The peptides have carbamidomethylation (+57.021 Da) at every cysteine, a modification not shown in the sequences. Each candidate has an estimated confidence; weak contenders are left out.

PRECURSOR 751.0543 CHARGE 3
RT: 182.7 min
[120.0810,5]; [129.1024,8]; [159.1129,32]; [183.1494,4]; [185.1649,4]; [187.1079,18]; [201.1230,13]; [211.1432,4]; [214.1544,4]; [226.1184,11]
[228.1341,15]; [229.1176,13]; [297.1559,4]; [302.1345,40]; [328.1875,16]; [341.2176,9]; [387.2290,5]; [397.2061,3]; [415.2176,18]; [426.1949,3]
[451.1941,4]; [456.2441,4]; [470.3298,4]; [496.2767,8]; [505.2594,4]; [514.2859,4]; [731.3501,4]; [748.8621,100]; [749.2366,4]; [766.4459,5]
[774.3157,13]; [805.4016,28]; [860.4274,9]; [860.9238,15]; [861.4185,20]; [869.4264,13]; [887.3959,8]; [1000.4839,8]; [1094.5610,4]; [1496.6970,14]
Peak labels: 129.1024: y1-H2O | 159.1129: a2 | 183.1494: IP-CO internal | 187.1079: b2 | 201.1230: DL-CO internal | 211.1432: IP internal | 226.1184: PQ internal | 228.1341: VQ internal | 229.1176: DL internal | 297.1559: PQA internal | 302.1345: b3 | 328.1875: VDL internal | 341.2176: LVQ internal | 397.2061: b4-H2O | 415.2176: b4 | 426.1949: PQAE internal | 451.1941: y4 | 456.2441: DLVQ internal | 496.2767: b5-H2O | 514.2859: b5 | 748.8621: y14++ | 774.3157: y7 | 805.4016: y15++ | 860.4274: y16-H2O++ | 860.9238: y16-NH3++ | 861.4185: y16-NH3++ 13C | 869.4264: y16++ | 887.3959: y8 | 1000.4839: y9 | 1496.6970: y14
Best candidate: SVDLVQIPQAEALLHADCSGK
Estimated confidence: 99%
Modified residues: only the fixed ones | Calculated monoisotopic mass: 2250.1314 Da | Error: +4.3 ppm | Backbone bonds with an ion: 10 of 20 | Taxon: Homo sapiens | Residues whose order the peaks leave open: S1-V2, P8-A12, H15-D17, C18-K21

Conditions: The sample was sourced from Homo sapiens. Sample details: material: colorectal tissue, microdissected cells (FFPE); clinical group: adenoma. The fragmentation method was HCD.